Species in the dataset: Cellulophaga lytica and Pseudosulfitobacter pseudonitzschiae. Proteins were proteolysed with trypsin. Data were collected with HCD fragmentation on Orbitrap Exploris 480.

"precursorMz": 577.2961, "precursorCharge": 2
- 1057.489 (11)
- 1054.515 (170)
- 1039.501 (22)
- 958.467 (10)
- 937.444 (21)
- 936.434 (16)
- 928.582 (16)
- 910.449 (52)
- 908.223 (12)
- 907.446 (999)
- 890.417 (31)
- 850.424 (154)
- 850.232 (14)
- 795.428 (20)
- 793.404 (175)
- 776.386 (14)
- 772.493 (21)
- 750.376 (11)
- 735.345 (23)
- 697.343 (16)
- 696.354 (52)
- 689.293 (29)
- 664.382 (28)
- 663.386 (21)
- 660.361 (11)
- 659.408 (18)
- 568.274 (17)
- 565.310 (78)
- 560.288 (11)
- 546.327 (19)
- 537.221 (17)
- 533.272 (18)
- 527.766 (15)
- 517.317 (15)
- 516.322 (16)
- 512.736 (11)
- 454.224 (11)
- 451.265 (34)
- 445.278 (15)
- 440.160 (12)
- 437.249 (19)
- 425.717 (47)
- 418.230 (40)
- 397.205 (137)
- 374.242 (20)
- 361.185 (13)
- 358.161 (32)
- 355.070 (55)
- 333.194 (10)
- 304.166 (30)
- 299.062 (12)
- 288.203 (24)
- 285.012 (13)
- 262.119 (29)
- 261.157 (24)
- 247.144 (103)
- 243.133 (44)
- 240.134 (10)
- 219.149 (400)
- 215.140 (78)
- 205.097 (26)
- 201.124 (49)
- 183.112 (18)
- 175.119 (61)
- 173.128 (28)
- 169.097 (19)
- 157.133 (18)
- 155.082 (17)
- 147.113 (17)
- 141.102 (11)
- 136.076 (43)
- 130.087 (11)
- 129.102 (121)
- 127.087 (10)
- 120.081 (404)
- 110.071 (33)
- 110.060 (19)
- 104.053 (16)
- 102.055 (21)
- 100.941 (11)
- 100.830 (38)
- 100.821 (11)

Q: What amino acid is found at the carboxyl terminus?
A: Arginine (R).

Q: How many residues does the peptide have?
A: It has 10 residues.

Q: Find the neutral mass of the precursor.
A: The neutral mass is 1152.578 Da, from (m/z − 1.00728) × 2.

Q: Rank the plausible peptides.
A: VFGGPMNYLR
Conf.: near certain
Other contenders: nothing close

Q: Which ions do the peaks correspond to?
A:
mz,ion
104.053,M immonium
120.081,F immonium
127.087,GP-CO internal
136.076,Y immonium
155.082,GP internal
175.119,y1
205.097,FG internal
219.149,a2
247.144,b2
262.119,FGG internal
288.203,y2
304.166,b3
333.194,a4
361.185,b4
397.205,y6++
425.717,y7++
451.265,y3
454.224,y8++
527.766,y9++
565.310,y4
696.354,y5
793.404,y6
850.424,y7
890.417,y8-NH3
907.446,y8
1054.515,y9